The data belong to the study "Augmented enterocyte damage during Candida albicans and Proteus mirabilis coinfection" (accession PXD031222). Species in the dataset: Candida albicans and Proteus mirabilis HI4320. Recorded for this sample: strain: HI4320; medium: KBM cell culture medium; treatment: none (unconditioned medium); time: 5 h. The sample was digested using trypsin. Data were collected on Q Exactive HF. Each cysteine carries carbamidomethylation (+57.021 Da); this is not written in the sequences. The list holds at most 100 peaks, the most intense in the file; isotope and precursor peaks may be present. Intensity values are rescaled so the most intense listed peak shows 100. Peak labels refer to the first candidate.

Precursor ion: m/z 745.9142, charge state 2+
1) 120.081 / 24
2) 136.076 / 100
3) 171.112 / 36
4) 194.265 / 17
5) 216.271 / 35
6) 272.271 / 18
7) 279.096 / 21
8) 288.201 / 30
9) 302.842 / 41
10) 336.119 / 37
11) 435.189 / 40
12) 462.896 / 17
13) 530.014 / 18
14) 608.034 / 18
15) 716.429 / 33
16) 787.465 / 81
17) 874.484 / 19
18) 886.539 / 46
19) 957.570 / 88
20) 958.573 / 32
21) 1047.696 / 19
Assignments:
immonium Y	136.076
int VA	171.112
int YD	279.096
y2	288.201
int GYD	336.119
b4	435.189
y6	716.429
y7	787.465
b9	874.484
y8	886.539
y9	957.570
y9 isotope	958.573
ID: VGYDVAVAVLSELR
Assignment confidence: very strong
Competing matches: nothing close
Theoretical neutral mass: 1489.8140 Da | Precursor mass error: -0.1 ppm | Backbone bonds with an ion: 7 of 13 | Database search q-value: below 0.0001 | Source protein: N-acetylmuramoyl-L-alanine amidase (amiB, B4F202) | Protein positions: 325-338 | Observed mass: 1489.814 Da | Order not shown by the fragments: V1-D4, L10-E12, L13-R14